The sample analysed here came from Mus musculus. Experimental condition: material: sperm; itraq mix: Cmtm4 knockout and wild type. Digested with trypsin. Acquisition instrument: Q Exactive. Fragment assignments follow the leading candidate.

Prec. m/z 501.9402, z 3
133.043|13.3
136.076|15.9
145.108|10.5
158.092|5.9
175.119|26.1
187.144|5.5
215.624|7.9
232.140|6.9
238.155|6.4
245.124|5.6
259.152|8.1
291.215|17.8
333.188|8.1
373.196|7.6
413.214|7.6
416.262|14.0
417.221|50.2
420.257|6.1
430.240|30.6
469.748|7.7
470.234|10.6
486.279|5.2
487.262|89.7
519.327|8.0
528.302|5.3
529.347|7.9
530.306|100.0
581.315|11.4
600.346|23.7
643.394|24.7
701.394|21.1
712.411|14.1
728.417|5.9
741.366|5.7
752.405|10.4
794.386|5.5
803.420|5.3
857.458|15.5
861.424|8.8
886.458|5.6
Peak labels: 175.119 y1+ +R, 333.188 y3+ +AS, 430.240 y4+ +P, 215.624 y4++, 487.262 y5+ +G, 600.346 y6+ +I, 701.394 y7+ +T, 861.424 y8+ +C(cam), 259.152 b1+ +(itraq4)-N, 417.221 b3+ +TG, 530.306 b4+ +I, 643.394 b5+ +I, 803.420 b6+ +C(cam), 158.092 y1-NH3+, 245.124 y2-NH3+, 413.214 y4-NH3+, 470.234 y5-NH3+, 886.458 b7-H2O+, 752.405 precursor++, 133.043 imm. C(cam), 145.108 cleaved tag
Best match: (itraq4)-NTGIIC(cam)TIGPASR [very strong, 99%]
Modifications: an iTRAQ 4-plex tag on the N-terminus and carbamidomethylation on C6
Monoisotopic mass: 1502.7997 Da
Cleavages seen: 10 of 12
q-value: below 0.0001
Protein match: Pyruvate kinase PKM (Pkm, P52480)
Residues: 44-56
Protein's organism: Mus musculus